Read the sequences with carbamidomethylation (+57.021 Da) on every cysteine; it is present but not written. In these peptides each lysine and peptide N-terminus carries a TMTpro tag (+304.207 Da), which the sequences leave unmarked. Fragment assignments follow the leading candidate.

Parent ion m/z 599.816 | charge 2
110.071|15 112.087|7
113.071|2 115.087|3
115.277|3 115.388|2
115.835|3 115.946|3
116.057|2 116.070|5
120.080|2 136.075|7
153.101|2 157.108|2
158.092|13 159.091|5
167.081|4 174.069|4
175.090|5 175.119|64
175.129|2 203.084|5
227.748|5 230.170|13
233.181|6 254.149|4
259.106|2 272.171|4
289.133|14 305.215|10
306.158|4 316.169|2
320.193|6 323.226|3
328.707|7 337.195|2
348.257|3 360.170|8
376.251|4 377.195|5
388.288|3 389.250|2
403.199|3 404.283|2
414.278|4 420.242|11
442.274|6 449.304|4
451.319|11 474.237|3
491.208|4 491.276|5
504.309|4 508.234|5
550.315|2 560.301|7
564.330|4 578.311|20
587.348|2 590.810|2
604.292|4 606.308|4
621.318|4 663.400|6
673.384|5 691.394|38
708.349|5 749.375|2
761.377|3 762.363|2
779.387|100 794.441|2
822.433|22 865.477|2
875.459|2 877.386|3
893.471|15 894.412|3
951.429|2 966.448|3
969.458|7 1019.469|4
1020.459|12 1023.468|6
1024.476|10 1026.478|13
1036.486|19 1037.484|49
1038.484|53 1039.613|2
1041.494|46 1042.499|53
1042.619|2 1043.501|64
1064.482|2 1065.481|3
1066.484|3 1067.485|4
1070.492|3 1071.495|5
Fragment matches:
mz,ion
175.119,y_1 +R
306.158,y_2 +M
377.195,y_3 +A
508.234,y_4 +M
621.318,y_5 +L
708.349,y_6 +S
779.387,y_7 +A
420.242,b_1 +D
491.276,b_2 +A
578.311,b_3 +S
691.394,b_4 +L
822.433,b_5 +M
893.471,b_6 +A
157.108,y_1-H2O
158.092,y_1-NH3
289.133,y_2-NH3
360.170,y_3-NH3
491.208,y_4-NH3
604.292,y_5-NH3
761.377,y_7-H2O
762.363,y_7-NH3
560.301,b_3-H2O
673.384,b_4-H2O
875.459,b_6-H2O
550.315,a_3
663.400,a_4
794.441,a_5
865.477,a_6
590.810,p-H2O(2+)
316.169,int LMA
403.199,int ASLM
112.087,imm(R-NH3)
305.215,intact tag
Possible peptides:
- DASLMAMR, 99%
Monoisotopic mass: 1197.6171 Da | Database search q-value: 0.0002 | Neutral mass: 1197.617 Da

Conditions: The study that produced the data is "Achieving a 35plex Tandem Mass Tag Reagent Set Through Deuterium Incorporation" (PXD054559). The material is from Homo sapiens. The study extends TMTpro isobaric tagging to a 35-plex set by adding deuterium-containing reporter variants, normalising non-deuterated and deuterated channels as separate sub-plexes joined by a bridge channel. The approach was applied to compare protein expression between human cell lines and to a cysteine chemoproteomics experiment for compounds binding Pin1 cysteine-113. Recorded for this sample: material: cells. Proteins were proteolysed with trypsin. For these spectra the fragmentation method was HCD.